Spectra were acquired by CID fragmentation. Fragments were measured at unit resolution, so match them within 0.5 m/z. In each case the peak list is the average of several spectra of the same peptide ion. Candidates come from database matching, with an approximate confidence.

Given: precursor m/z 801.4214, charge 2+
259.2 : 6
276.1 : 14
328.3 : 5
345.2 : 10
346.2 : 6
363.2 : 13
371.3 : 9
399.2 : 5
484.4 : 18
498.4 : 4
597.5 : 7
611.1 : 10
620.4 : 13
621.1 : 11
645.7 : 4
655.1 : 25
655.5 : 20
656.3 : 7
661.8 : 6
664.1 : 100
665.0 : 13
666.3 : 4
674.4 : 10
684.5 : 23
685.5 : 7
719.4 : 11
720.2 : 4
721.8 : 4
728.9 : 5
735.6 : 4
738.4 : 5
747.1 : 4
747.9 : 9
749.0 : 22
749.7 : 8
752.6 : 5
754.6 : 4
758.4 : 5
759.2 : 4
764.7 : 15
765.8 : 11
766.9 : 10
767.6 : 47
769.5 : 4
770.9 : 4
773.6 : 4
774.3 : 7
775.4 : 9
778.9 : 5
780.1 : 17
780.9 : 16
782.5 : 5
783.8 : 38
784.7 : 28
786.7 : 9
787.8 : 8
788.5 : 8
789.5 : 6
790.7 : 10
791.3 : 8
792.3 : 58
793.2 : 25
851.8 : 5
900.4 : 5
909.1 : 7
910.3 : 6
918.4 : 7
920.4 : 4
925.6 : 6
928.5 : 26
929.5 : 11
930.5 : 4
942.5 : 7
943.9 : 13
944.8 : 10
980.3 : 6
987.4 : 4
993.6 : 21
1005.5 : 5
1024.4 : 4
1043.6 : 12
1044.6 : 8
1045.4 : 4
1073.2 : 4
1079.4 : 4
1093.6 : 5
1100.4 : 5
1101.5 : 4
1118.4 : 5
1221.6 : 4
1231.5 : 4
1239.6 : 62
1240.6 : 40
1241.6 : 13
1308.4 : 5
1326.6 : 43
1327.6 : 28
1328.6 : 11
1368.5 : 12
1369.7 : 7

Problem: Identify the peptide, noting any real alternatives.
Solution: FQSPVDMLSILHSK
Match probability: 0.99

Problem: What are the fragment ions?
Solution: 664.1 [y12^2+], 1239.6 [y11], 792.3 [p-18^2+], 1326.6 [y12], 1240.6 [y11 M+1], 1327.6 [y12 M+1], 928.5 [y8], 684.5 [y6], 484.4 [y4], 276.1 [b2], 620.4 [y11^2+], 363.2 [b3], 1043.6 [y9], 1368.5 [b12], 929.5 [y8 M+1], 674.4 [b6], 345.2 [b3-18], 371.3 [y3], 1044.6 [y9 M+1], 918.4 [b8], 685.5 [y6 M+1], 597.5 [y5], 1369.7 [b12 M+1], 259.2 [b2-17], 1118.4 [b10], 1100.4 [b10-18], 900.4 [b8-18], 1005.5 [b9], 666.3 [y6-18], 1231.5 [b11], 1221.6 [y11-18], 987.4 [b9-18]

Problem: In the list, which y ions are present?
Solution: y3, y4, y5, y6, y8, y9, y11 and y12.